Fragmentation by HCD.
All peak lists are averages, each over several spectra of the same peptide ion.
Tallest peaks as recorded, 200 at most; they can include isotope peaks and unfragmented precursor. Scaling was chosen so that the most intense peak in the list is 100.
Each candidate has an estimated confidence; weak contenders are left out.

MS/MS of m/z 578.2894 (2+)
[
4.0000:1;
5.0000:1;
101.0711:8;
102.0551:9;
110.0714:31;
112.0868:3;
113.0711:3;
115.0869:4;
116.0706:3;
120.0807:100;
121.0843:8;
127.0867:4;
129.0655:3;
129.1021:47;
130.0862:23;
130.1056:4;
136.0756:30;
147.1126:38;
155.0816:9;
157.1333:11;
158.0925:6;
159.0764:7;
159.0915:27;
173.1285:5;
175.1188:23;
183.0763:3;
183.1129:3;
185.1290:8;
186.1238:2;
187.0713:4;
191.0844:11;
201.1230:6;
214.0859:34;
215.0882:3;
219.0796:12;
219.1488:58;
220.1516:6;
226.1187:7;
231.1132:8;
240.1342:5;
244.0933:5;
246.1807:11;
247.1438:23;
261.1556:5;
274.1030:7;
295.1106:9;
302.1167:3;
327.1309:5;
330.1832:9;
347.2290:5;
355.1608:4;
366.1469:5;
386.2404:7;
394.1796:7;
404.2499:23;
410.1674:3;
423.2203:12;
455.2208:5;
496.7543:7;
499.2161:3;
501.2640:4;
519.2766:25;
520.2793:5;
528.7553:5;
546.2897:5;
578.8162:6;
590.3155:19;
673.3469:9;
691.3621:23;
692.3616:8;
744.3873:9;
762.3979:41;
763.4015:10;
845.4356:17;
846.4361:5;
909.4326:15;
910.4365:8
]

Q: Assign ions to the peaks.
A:
147.1126 → y1
246.1807 → y2
347.2290 → y3
404.2499 → y4
519.2766 → y5
590.3155 → y6
691.3621 → y7
762.3979 → y8
909.4326 → y9
455.2208 → y9++
528.7553 → y10++
247.1438 → b2
394.1796 → b3
129.1021 → y1-H2O
130.0862 → y1-NH3
386.2404 → y4-H2O
501.2640 → y5-H2O
673.3469 → y7-H2O
744.3873 → y8-H2O
845.4356 → y9-CH4SO
423.2203 → y9-CH4SO++
496.7543 → y10-CH4SO++
330.1832 → b3-CH4SO
219.1488 → a2
546.2897 → prec-CH4SO++
159.0764 → int. GT
173.1285 → int. TV-CO
183.1129 → int. TV-H2O
187.0713 → int. AN[Deamidated]
191.0844 → int. M[Oxidation]A-CO
201.1230 → int. TV
219.0796 → int. M[Oxidation]A
244.0933 → int. AN[Deamidated]G
274.1030 → int. N[Deamidated]GT
295.1106 → int. FM[Oxidation]
366.1469 → int. FM[Oxidation]A
120.0807 → imm(F)
121.0843 → imm(F) 13C
130.1056 → y1-H2O 13C
220.1516 → a2 13C
520.2793 → y5 13C
692.3616 → y7 13C
763.4015 → y8 13C
846.4361 → y9-CH4SO 13C
910.4365 → y9 13C

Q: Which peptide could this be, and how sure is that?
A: VFM[Oxidation]ATAN[Deamidated]GTVK - 0.99

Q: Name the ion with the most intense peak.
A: m/z: 120.0807 | Ion: imm(F) | Description: the immonium ion of phenylalanine

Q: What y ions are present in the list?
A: y1, y2, y3, y4, y5, y6, y7, y8, y9 and y10.

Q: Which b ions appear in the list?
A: b2 and b3.

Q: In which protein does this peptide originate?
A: DNA gyrase subunit A (gyrA, P0AES4), residues 646 to 656.